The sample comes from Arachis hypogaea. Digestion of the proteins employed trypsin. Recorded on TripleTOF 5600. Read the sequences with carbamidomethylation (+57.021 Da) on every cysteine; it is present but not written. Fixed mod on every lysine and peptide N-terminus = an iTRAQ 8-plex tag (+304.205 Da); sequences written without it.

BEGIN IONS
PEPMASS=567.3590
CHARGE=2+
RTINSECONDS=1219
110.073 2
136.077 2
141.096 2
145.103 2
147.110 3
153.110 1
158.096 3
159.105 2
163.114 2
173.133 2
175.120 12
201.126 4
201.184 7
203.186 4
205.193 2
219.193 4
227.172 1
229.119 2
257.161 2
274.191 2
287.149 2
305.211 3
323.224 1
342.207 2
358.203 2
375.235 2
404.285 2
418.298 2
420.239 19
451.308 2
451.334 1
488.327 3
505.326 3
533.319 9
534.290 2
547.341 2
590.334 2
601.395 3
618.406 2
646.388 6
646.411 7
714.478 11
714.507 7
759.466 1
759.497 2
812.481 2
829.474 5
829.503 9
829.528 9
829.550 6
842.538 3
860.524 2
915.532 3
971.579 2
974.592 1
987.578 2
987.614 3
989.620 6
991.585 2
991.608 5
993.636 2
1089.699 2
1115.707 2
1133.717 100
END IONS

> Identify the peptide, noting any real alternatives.
DLILTVR
Confidence in the match: 90%
Could also be: DILITVR 10%
These differ only by I and L, which have the same mass.

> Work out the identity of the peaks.
- 1133.717: p
- 420.239: b1
- 175.120: y1
- 714.478: y6
- 533.319: b2
- 646.411: b3
- 488.327: y4
- 842.538: b5-H2O
- 601.395: y5
- 305.211: tag ion
- 505.326: a2
- 759.497: b4
- 257.161: y2-NH3
- 618.406: a3
- 358.203: y3-NH3
- 274.191: y2
- 375.235: y3
- 860.524: b5

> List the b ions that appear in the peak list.
b1, b2, b3, b4 and b5.